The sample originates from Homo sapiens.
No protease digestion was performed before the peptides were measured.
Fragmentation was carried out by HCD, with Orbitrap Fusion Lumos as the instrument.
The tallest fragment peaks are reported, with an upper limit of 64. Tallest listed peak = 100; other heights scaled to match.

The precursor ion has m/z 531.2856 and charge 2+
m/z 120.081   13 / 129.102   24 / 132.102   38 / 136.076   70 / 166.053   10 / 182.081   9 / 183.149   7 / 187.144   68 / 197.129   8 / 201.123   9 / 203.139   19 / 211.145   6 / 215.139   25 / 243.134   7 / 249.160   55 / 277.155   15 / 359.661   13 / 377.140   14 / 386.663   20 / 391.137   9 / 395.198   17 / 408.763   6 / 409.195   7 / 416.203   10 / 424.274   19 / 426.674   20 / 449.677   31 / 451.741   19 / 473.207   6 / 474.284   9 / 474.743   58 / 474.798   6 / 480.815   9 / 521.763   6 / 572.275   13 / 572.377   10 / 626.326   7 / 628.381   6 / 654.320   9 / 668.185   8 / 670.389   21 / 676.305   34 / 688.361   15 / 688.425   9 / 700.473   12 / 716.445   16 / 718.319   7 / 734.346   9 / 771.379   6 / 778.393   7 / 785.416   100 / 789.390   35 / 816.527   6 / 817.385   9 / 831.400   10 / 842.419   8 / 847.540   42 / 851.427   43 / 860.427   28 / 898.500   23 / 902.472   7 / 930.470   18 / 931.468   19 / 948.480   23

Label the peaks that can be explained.
132.102 → y1 +L
670.389 → y6
785.416 → y7 +D
898.500 → y8 +L
277.155 → b2 +YL
734.346 → b6
831.400 → b7 +P
416.203 → b7++
930.470 → b8 +V
249.160 → a2
902.472 → a8
136.076 → immonium Y
931.468 → b8 isotope

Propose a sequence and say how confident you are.
YLDGREPVL
Certainty: 99%
Other contenders: none in contention

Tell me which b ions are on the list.
b2, b6, b7 and b8.